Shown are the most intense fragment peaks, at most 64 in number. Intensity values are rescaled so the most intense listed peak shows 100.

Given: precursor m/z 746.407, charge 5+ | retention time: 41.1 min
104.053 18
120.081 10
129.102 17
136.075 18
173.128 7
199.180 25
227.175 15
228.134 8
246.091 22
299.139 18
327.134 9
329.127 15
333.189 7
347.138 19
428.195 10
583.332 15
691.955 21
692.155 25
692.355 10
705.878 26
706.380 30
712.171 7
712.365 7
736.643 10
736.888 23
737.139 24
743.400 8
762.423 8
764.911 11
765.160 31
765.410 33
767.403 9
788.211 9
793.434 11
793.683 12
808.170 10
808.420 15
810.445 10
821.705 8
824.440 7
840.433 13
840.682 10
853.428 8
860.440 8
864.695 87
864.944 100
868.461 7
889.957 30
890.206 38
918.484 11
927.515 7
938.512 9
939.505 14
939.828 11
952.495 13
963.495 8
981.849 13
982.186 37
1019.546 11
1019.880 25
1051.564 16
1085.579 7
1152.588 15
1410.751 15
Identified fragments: 333.189 -> y3 +ASR | 583.332 -> y5 +HL | 938.512 -> y8 +QNI | 1085.579 -> y9 +F | 1410.751 -> y12 +PDI | 705.878 -> y12²⁺ | 762.423 -> y13²⁺ +L | 981.849 -> y28³⁺ | 1019.546 -> y29³⁺ +I | 246.091 -> b2 +MN | 347.138 -> b3 +T | 793.434 -> y7-NH3 | 329.127 -> b3-H2O | 428.195 -> b4-H2O | 104.053 -> immonium M | 120.081 -> immonium F | 706.380 -> y12²⁺+i | 982.186 -> y28³⁺+i | 1019.880 -> y29³⁺+i
Peptide call: MNTVLIIGAGGVGHVVANKC(pam)AQLPDIFQNIHLASR (25%); else other (75%)
Observed mass: 3726.999 Da

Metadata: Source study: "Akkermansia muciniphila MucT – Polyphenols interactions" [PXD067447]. The sample originates from Akkermansia muciniphila ATCC BAA-835. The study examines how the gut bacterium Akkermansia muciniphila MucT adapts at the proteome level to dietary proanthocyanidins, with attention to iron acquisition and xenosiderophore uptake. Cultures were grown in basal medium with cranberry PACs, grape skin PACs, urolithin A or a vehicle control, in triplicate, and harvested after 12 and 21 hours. Experimental condition: strain: MucT (ATCC BAA-835); material: cells; medium: basal medium; treatment: vehicle control; time: 21 h. Protease for the digest: trypsin. Fragment spectra were generated by HCD and measured on Orbitrap Exploris 480.